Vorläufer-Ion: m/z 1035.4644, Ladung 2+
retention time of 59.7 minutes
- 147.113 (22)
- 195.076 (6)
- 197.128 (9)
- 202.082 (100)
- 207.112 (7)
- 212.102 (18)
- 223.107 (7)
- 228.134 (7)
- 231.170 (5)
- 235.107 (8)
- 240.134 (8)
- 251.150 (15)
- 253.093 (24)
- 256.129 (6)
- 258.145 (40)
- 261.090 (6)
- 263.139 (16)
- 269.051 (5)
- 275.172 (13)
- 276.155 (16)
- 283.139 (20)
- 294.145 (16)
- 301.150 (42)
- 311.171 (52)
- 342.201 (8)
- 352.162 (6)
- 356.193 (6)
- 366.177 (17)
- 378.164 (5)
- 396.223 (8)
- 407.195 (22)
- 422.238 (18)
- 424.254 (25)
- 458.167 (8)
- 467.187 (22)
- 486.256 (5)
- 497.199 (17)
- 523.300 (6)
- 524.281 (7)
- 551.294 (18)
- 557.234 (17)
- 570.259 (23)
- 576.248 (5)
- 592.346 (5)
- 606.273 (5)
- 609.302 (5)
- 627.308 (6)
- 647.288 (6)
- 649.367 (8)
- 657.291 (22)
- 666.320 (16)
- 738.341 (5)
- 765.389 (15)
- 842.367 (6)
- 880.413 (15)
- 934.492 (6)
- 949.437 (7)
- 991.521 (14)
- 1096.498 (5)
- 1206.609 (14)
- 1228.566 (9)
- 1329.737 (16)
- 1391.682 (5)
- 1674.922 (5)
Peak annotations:
147.113  y1 +K
276.155  y2 +E
407.195  y3 +M
570.259  y4 +Y
657.291  y5 +S
842.367  y7 +NA
202.082  b2 +SN
301.150  b3 +V
551.294  b5 +LH
666.320  b6 +D
765.389  b7 +V
880.413  b8 +D
1228.566  b11 +SFN
258.145  y2-H2O
283.139  b3-H2O
396.223  b4-H2O
949.437  b9-H2O
1096.498  b10-H2O
606.273  b11-NH3^2+
523.300  a5
207.112  int(SF-CO)
235.107  int(SF)
251.150  int(LH)
253.093  int(HD)
261.090  int(ME)
352.162  int(HDV)
366.177  int(LHD)
467.187  int(HDVD)
First choice: SNVLHDVDSFNNASYMEK
Estimated probability: 0.99
Alternative assignments: -
Modifications: none | Elemental formula: C88H132N24O32S | Mass error: -0.9 ppm | Explained intensity: 57% | Backbone bonds with an ion: 12 of 17 | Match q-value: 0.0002 | Protein: Eukaryotic translation initiation factor 3 subunit A (RPG1, P38249) | Observed mass: 2068.914 Da | Specificity: one end was not made by the enzyme | Stretches of unproven order: S1-N2, L4-H5, S9-N11, N12-A13

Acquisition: The origin of the sample is Saccharomyces cerevisiae. Baker's yeast strains (wild type, RPN4 deletion, and reduced-proteasome PRE1 promoter mutant) were exposed briefly to ethanol. The proteomes were compared to see how the ubiquitin-proteasome system and Rpn4 shape the ethanol stress response. Recorded for this sample: medium: YPD. Peptides were generated by digestion with trypsin. Measurements were performed with Q Exactive HF as the instrument.